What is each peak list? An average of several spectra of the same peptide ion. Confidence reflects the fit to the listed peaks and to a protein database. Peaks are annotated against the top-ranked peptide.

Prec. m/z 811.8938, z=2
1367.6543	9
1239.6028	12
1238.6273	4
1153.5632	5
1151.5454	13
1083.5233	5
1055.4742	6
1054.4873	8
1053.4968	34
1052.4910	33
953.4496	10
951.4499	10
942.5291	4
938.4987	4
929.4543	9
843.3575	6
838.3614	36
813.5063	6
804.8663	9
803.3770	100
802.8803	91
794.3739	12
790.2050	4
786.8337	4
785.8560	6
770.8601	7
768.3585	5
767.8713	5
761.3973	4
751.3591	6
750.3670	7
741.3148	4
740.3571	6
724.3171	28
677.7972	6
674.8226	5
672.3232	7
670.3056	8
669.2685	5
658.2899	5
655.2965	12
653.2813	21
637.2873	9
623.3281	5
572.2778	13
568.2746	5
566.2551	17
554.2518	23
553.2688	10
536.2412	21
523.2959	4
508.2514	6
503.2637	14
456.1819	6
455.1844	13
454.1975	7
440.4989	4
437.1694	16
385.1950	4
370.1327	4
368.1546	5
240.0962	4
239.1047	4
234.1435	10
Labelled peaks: {"y2": 234.1435, "y5": 566.2551, "y6": 653.2813, "y7": 724.3171, "y8": 838.3614, "y9": 951.4499, "y10": 1052.4910, "y11": 1151.5454, "y12": 1238.6273, "b6": 672.3232, "y13-H2O^2+": 674.8226, "b2-H2O": 239.1047, "b2-NH3": 240.0962, "b3-NH3": 368.1546, "b4-H2O": 454.1975, "b4-NH3": 455.1844, "b5-H2O": 553.2688, "b5-NH3": 554.2518, "b6-NH3": 655.2965, "b7-NH3": 768.3585, "b9-NH3": 953.4496, "b11-H2O": 1153.5632, "parent-H2O^2+": 802.8803, "parent-NH3^2+": 803.3770, "b4-NH3 M+1": 456.1819, "y10 M+1": 1053.4968, "y10 M+2": 1054.4873, "y10 M+3": 1055.4742}
Rank 1: QQQSVTLNASNSMSK (prob. 99%)
Formula: C64H111N21O26S; Monoisotopic mass: 1621.7730 Da; Explained intensity: 67%; Bonds covered: 9 of 14; Residues whose order the peaks leave open: N11-M13, S14-K15

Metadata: Taxonomy: Zea mays. Fragment ions were generated by CID.